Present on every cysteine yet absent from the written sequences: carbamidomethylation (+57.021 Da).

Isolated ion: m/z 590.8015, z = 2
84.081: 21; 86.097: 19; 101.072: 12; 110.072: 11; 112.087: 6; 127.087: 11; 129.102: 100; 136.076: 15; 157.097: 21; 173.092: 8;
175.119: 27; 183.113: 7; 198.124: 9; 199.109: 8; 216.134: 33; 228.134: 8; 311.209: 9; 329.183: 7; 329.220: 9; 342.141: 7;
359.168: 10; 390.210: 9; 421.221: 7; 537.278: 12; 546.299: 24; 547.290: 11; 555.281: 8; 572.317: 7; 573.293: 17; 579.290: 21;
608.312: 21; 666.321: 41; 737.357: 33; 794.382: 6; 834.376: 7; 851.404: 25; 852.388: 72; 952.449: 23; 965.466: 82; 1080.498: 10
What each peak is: y1 +R (175.119), y3 +SQ (390.210), y4 +F (537.278), y5 +A (608.312), y6 +E (737.357), y7 +D (852.388), y8 +L (965.466), y9^2+ +K (547.290), b2 +SK (216.134), b3 +L (329.220), b5 +DE (573.293), y7-H2O (834.376), b2-H2O (198.124), b2-NH3 (199.109), b3-H2O (311.209), b5-H2O (555.281), imm K-NH3 (84.081), imm L/I (86.097), imm Q (101.072), imm R-NH3 (112.087)
Best hit: SKLDEAFSQR (firm)
Mods: none | Calculated mass: 1179.5884 Da | Precursor error: +0.0 ppm | Intensity explained: 54% | Source protein: CysB (cysB, O05926) | Taxon: Pseudomonas aeruginosa | Measured neutral mass: 1179.588 Da

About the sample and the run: Sample source (organism): Pseudomonas aeruginosa BWHPSA046. The sample: strain: PAO1; material: total cell lysate; extract: streptavidin enrichment of desthiobiotin-clicked proteins. The peptides come from proteins digested with trypsin. The instrument in this experiment was Q Exactive Plus. These are deconvoluted peaks, so an ion of higher charge, the precursor included, can appear at its 1+ m/z.